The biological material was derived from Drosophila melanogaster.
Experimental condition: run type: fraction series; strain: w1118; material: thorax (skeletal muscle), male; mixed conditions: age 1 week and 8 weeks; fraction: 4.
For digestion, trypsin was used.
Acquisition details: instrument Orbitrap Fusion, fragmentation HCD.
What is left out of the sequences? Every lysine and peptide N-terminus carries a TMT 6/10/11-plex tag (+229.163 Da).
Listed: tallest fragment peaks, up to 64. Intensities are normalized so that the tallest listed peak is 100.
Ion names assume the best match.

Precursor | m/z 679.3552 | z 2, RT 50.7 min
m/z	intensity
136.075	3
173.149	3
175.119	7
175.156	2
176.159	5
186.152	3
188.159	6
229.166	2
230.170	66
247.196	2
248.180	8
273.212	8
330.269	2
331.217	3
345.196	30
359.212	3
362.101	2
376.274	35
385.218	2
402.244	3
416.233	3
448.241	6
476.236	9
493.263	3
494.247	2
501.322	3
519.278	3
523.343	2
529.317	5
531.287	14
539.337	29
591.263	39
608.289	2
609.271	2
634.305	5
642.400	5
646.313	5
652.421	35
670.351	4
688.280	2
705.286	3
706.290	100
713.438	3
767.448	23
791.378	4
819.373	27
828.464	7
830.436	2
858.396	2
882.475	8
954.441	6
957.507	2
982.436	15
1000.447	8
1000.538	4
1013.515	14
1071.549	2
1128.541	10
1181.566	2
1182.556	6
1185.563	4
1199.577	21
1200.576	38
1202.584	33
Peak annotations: 136.075 is immonium Y, 230.170 is whole tag, 345.196 is b1, 362.101 is internal MDD, 376.274 is y1, 448.241 is a2, 476.236 is b2, 539.337 is y2, 591.263 is b3, 652.421 is y3, 670.351 is parent-H2O^2+, 688.280 is b4-H2O, 706.290 is b4, 767.448 is y4, 791.378 is a5, 819.373 is b5, 882.475 is y5, 954.441 is a6, 982.436 is b6, 1013.515 is y6
Top hit: DMDDIYK
Est. probability: 0.99
Modified residues: only the fixed ones; Chemical formula: C54[13C]8H98N10[15N]2O19S; Explained intensity: 64%; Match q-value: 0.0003; Source protein: CLIP-associating protein (chb, Q9NBD7); Order not shown by the fragments: none